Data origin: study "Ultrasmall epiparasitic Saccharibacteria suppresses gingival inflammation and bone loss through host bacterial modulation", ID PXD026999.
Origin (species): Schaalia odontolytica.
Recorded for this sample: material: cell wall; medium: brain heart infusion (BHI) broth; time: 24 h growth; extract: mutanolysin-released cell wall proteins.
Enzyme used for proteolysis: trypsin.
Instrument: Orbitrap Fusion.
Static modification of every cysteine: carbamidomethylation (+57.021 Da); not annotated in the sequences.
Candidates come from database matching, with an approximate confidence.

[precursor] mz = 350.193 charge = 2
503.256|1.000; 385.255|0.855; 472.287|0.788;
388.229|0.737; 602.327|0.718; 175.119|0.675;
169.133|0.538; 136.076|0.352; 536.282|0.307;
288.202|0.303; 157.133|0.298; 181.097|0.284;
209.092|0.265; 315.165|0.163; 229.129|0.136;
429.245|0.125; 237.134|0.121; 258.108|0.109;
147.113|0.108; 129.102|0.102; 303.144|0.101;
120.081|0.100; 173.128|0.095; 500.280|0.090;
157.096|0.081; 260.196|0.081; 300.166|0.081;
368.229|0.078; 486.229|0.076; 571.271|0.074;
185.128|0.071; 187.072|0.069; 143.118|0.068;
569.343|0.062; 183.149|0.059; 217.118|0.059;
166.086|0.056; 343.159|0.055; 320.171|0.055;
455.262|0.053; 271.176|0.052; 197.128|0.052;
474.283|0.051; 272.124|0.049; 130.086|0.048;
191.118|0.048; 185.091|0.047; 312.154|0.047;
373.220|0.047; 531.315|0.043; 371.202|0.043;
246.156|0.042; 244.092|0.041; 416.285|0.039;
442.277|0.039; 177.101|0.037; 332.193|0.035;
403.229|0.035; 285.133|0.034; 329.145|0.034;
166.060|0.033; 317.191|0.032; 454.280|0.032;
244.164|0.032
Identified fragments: 175.119 [y(1) +R], 246.156 [y(2) +A], 317.191 [y(3) +A], 388.229 [y(4) +A], 503.256 [y(5) +D], 602.327 [y(6) +V], 197.128 [b(2) +PV], 312.154 [b(3) +D], 229.129 [y(2)-NH3], 300.166 [y(3)-NH3], 371.202 [y(4)-NH3], 486.229 [y(5)-NH3], 169.133 [a(2)], 187.072 [int(DA)], 258.108 [int(DAA)], 329.145 [int(DAAA)]
Best match: PVDAAAR (high)
Modified residues: none
Molecular formula: C29H50N10O10
Theoretical neutral mass: 698.3711 Da
Backbone bonds with an ion: 6 of 6
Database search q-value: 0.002
Specificity: one end was not made by the enzyme
Order not fixed by the main ion series: none